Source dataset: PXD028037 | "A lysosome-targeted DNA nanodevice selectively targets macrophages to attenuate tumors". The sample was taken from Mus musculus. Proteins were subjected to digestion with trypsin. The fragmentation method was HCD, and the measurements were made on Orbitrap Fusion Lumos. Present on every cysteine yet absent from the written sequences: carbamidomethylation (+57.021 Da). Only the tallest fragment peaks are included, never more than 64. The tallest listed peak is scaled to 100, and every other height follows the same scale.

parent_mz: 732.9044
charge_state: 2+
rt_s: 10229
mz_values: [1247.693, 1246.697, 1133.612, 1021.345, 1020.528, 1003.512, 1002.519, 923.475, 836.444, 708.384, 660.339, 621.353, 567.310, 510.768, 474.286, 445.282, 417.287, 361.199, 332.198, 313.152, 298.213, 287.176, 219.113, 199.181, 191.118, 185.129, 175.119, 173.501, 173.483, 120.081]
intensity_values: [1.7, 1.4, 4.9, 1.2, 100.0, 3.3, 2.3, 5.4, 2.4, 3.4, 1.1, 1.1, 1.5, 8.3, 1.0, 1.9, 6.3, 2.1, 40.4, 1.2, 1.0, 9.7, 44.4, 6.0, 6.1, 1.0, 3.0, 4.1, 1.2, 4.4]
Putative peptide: FALIPSQSFLWR, very high, 99%
Mods: none; Chemical formula: C72H105N17O16; Monoisotopic mass: 1463.7925 Da; Precursor mass error: +1.2 ppm; Share of listed intensity explained: 91%; Bond coverage: 10 of 11; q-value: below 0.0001; Protein match: C-type lectin domain-containing protein (Q8BUD5); Location: 15-26; Observed mass: 1463.794 Da; Residues the ladder does not order: F1-A2
What each peak is:
F immonium: 120.081
y1: 175.119
int AL: 185.129
a2: 191.118
b2: 219.113
int ALI: 298.213
int PSQ: 313.152
b3: 332.198
y2: 361.199
a4: 417.287
b4: 445.282
y3: 474.286
y8^2: 510.768
y9^2: 567.310
y4: 621.353
int PSQSFL: 660.339
y5: 708.384
y6: 836.444
y7: 923.475
y8-H2O: 1002.519
y8: 1020.528
y9: 1133.612
y10: 1246.697
y10 M+1: 1247.693